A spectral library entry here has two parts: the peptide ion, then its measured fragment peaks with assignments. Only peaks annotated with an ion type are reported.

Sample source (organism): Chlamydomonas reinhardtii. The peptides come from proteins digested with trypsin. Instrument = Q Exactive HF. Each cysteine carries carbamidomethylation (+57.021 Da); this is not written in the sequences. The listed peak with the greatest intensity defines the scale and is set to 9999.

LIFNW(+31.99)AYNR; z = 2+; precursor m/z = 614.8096
1) (120.081, 300) "imm(F)"
2) (136.075, 171) "imm(Y)"
3) (175.119, 469) "y1"
4) (199.181, 885) "a2"
5) (227.175, 283) "b2"
6) (262.119, 124) "FN internal"
7) (333.120, 179) "NW(+31.99) internal"
8) (452.221, 380) "y3"
9) (523.262, 596) "y4"
10) (724.304, 1077) "y5-NH3"
11) (741.332, 442) "y5"
12) (855.373, 4062) "y6"
13) (1002.443, 9999) "y7"
Probability: 0.90